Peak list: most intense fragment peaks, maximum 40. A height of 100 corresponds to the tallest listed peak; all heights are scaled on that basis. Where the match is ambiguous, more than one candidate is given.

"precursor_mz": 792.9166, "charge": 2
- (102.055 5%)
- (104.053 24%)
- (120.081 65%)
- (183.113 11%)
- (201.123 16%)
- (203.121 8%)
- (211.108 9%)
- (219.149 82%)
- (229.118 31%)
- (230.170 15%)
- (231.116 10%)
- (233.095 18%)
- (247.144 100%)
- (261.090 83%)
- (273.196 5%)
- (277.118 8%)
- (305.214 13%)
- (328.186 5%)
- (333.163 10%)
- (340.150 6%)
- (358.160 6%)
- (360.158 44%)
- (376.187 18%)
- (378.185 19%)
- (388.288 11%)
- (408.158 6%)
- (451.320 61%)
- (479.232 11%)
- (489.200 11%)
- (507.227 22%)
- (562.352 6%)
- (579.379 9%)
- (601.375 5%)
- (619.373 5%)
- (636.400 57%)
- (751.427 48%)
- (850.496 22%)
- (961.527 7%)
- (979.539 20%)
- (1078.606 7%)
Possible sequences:
* FVMEVEVDGQK(tmtpro)	confident, 99%
Molecular formula: C64[13C]7H114N14[15N]2O22S
Bond coverage: 9 of 10
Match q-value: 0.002
Order not shown by the fragments: F1-V2
Peaks accounted for: imm E at 102.055; imm M at 104.053; imm F at 120.081; internal EV-CO at 201.123; internal VM-CO at 203.121; internal EV-H2O at 211.108; a2 at 219.149; internal EV at 229.118; internal VM at 231.116; internal ME-CO at 233.095; b2 at 247.144; internal ME at 261.090; tag ion at 305.214; internal VEV at 328.186; internal EVE-H2O at 340.150; internal EVE at 358.160; internal VME at 360.158; b3 at 378.185; y1 at 451.320; a4 at 479.232; internal MEVE at 489.200; b4 at 507.227; y2-NH3 at 562.352; y2 at 579.379; y3-NH3 at 619.373; y3 at 636.400; y4 at 751.427; y5 at 850.496; y6-H2O at 961.527; y6 at 979.539; y7 at 1078.606

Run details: Taxon: Homo sapiens. Sample conditions: strain: HepaRG. Digestion of the proteins employed trypsin.